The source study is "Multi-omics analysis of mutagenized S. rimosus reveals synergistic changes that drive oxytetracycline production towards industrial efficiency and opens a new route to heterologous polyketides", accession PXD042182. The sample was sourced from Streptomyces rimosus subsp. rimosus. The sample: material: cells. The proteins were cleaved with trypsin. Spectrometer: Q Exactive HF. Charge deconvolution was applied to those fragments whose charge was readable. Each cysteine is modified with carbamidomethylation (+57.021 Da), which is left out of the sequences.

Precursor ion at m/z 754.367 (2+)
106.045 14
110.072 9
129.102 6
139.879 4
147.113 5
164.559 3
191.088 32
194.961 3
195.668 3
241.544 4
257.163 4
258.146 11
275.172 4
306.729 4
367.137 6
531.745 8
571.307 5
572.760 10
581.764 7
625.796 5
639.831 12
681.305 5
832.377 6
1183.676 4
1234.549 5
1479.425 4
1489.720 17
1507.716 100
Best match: GGDHPRPDTGATAQK, probability 0.90
Modified residues: none | Calculated mass: 1506.7175 Da | Bonds covered: 6 of 14 | Source protein: Molybdopterin adenylyltransferase (mog, A0ABY3Z554) | Precursor neutral mass: 1506.719 Da
Ion assignments: 147.113 y1 +K, 275.172 y2 +Q, 571.307 y11++, 639.831 y12++ +H, 367.137 b4, 832.377 b8, 581.764 b12++, 681.305 b14++ +AQ, 129.102 y1-H2O, 257.163 y2-H2O, 258.146 y2-NH3, 572.760 b12-H2O++, 110.072 Imm-H